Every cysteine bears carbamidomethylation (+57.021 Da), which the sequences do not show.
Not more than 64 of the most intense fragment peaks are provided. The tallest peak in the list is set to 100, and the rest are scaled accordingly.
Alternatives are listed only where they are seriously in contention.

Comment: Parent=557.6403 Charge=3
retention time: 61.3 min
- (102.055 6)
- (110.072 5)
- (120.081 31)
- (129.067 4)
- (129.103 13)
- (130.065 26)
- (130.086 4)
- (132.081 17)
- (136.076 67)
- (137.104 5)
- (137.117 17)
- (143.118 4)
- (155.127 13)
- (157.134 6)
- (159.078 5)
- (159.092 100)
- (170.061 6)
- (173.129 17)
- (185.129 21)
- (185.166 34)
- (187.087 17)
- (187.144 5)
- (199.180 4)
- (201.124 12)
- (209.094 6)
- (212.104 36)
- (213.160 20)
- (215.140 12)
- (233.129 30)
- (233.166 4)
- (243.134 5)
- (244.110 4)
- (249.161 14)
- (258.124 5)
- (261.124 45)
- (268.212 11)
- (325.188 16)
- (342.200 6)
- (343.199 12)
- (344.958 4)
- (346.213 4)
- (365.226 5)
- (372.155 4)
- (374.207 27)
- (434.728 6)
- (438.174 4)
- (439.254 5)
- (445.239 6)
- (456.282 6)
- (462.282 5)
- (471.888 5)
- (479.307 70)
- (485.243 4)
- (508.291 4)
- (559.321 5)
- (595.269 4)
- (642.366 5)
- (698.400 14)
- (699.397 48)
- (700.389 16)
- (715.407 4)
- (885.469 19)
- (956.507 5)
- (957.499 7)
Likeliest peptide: IVEPYIAWGYPNLK(+8)
Reliability: 99%
Other possibilities: nothing close
Mods: a heavy SILAC label on K14
Molecular formula: C76[13C]6H119N15[15N]2O20
Theoretical neutral mass: 1669.8959 Da
Precursor mass error: +1.9 ppm
Matched intensity: 67%
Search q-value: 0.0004
Protein: Large ribosomal subunit protein uL30 (RPL7, P18124)
Location: 135-148
Neutral mass: 1669.899 Da
Order taken from the database: I1-V2, Y5-I6, P11-N12
Peak labels:
- (102.055 6) [immonium E]
- (110.072 5) [?]
- (120.081 31) [?]
- (129.067 4) [?]
- (129.103 13) [?]
- (130.065 26) [?]
- (130.086 4) [?]
- (132.081 17) [?]
- (136.076 67) [immonium Y]
- (137.104 5) [?]
- (137.117 17) [y1-H2O]
- (143.118 4) [?]
- (155.127 13) [y1]
- (157.134 6) [IA-CO internal]
- (159.078 5) [?]
- (159.092 100) [immonium W]
- (170.061 6) [?]
- (173.129 17) [?]
- (185.129 21) [IA internal]
- (185.166 34) [a2]
- (187.087 17) [?]
- (187.144 5) [?]
- (199.180 4) [?]
- (201.124 12) [?]
- (209.094 6) [?]
- (212.104 36) [PN internal]
- (213.160 20) [b2]
- (215.140 12) [?]
- (233.129 30) [PY-CO internal]
- (233.166 4) [?]
- (243.134 5) [?]
- (244.110 4) [WG internal]
- (249.161 14) [?]
- (258.124 5) [AW internal]
- (261.124 45) [PY internal]
- (268.212 11) [y2]
- (325.188 16) [PNL internal]
- (342.200 6) [b3]
- (343.199 12) [?]
- (344.958 4) [?]
- (346.213 4) [?]
- (365.226 5) [y3-NH3]
- (372.155 4) [?]
- (374.207 27) [PYI internal]
- (434.728 6) [y7-NH3(2+)]
- (438.174 4) [?]
- (439.254 5) [b4]
- (445.239 6) [?]
- (456.282 6) [?]
- (462.282 5) [y4-NH3]
- (471.888 5) [?]
- (479.307 70) [y4]
- (485.243 4) [?]
- (508.291 4) [?]
- (559.321 5) [?]
- (595.269 4) [?]
- (642.366 5) [y5]
- (698.400 14) [?]
- (699.397 48) [y6]
- (700.389 16) [?]
- (715.407 4) [b6]
- (885.469 19) [y7]
- (956.507 5) [y8]
- (957.499 7) [?]

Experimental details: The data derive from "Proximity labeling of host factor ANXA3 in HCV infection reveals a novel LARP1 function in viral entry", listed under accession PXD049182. Sample conditions: organism: Homo sapiens; hepatitis C virus; strain: Huh7.5; material: cell lysate streptavidin pull-down; extract: biotinylated proteins, streptavidin enrichment, in-gel trypsin digest. The digest was prepared with trypsin. Acquisition: HCD on Q Exactive.